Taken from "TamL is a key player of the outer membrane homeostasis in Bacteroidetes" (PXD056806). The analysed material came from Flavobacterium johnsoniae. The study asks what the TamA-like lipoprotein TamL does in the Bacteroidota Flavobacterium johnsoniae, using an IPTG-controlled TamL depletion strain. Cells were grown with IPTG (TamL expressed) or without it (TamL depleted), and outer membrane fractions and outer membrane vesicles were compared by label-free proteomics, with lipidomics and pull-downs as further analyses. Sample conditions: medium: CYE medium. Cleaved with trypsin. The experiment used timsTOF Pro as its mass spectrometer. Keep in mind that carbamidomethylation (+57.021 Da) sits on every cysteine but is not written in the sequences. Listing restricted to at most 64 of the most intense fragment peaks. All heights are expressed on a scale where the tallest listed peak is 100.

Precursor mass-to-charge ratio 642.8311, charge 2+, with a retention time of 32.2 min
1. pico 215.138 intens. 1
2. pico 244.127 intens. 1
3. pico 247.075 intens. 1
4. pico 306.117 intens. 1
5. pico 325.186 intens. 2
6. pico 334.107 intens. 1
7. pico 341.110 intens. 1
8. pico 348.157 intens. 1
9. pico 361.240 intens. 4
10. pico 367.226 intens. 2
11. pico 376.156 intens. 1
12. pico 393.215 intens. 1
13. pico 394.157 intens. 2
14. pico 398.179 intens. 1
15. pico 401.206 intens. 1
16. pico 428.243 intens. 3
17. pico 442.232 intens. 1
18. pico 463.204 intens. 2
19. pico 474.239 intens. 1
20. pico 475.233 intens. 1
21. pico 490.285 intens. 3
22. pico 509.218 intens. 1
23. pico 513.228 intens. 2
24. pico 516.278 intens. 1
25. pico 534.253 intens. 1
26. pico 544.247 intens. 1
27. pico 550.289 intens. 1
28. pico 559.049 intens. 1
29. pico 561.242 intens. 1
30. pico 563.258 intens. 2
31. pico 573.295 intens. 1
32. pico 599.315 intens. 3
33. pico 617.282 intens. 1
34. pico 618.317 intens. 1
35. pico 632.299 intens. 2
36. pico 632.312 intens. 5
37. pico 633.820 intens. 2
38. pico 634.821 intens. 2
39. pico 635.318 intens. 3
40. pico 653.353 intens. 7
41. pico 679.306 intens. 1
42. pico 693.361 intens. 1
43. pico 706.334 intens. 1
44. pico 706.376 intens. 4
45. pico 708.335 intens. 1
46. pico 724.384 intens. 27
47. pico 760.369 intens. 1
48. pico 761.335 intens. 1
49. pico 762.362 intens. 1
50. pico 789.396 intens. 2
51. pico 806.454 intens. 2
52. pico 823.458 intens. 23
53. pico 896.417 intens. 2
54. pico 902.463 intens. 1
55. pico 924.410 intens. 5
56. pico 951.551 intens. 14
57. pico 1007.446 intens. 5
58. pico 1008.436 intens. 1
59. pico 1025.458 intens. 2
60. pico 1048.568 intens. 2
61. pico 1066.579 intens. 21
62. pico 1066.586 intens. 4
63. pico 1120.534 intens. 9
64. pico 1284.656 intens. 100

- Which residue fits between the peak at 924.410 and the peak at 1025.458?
  Observed 101.048, residue mass 101.048, matched to threonine (T).

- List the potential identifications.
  {"SMDKVAYETLK": "confident, 99%"}

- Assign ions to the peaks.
  internal TL 215.138
internal DK 244.127
internal MD 247.075
a3 306.117
b3 334.107
y3 361.240
internal MDKV 474.239
y4 490.285
b9^2 513.228
b5-17 544.247
y10^2 599.315
b6 632.312
prec-18^2 633.820
y5 653.353
y6-18 706.376
y6 724.384
y7 823.458
a8 896.417
b8 924.410
y8 951.551
b9-18 1007.446
b9-17 1008.436
b9 1025.458
y9-18 1048.568
y9 1066.579
b10-18 1120.534
prec 1284.656

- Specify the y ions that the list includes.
  y3, y4, y5, y6, y7, y8, y9 and y10.